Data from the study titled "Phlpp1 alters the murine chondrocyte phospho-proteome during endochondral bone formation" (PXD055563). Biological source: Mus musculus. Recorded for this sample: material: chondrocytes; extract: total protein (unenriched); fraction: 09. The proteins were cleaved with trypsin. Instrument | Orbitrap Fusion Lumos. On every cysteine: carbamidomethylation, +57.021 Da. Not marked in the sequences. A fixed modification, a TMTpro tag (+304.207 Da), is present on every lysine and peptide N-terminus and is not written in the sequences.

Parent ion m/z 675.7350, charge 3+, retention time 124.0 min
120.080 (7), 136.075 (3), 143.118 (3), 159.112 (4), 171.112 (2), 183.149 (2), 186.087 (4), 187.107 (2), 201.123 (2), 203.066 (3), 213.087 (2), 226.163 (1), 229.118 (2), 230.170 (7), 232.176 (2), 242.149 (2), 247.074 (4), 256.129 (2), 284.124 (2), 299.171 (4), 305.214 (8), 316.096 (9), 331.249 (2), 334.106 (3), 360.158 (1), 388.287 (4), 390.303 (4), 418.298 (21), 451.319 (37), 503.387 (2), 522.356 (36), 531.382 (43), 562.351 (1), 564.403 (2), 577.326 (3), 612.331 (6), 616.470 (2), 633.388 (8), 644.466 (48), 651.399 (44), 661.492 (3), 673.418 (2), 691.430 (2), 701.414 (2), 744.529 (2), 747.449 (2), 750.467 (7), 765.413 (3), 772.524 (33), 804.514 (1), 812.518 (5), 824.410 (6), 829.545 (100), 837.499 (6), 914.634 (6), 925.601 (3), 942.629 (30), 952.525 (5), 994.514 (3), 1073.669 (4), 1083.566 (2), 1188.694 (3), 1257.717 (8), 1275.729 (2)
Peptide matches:
1. LLLQGLMDSVEAK (99%)
PTMs: only the fixed ones
Chemical formula: C78[13C]14H159N17[15N]4O26S
Precursor mass error: -0.3 ppm
Explained intensity: 88%
Cleavages seen: 12 of 12
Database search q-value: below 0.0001
Protein: Proteasome adapter and scaffold protein ECM29 (Ecpas, Q6PDI5)
Organism: Mus musculus
Neutral mass: 2024.183 Da
Assigned peaks:
120.080 7 unknown
136.075 3 unknown
143.118 3 int. GL-CO
159.112 4 int. SV-CO
171.112 2 int. GL
183.149 2 unknown
186.087 4 int. QG
187.107 2 int. SV
201.123 2 int. VE-CO
203.066 3 int. DS
213.087 2 unknown
226.163 1 y1^2
229.118 2 int. VE
230.170 7 unknown
232.176 2 unknown
242.149 2 int. LQ
247.074 4 int. MD
256.129 2 unknown
284.124 2 unknown
299.171 4 int. LQG
305.214 8 intact tag
316.096 9 int. MDS-H2O
331.249 2 unknown
334.106 3 int. MDS
360.158 1 int. LMD
388.287 4 unknown
390.303 4 a1
418.298 21 b1
451.319 37 y1
503.387 2 a2
522.356 36 y2
531.382 43 b2
562.351 1 unknown
564.403 2 unknown
577.326 3 unknown
612.331 6 unknown
616.470 2 a3
633.388 8 y3-H2O
644.466 48 b3
651.399 44 y3
661.492 3 unknown
673.418 2 unknown
691.430 2 unknown
701.414 2 unknown
744.529 2 a4
747.449 2 unknown
750.467 7 y4
765.413 3 unknown
772.524 33 b4
804.514 1 unknown
812.518 5 b5-NH3
824.410 6 unknown
829.545 100 b5
837.499 6 y5
914.634 6 a6
925.601 3 b6-NH3
942.629 30 b6
952.525 5 y6
994.514 3 unknown
1073.669 4 b7
1083.566 2 y7
1188.694 3 b8
1257.717 8 b9-H2O
1275.729 2 b9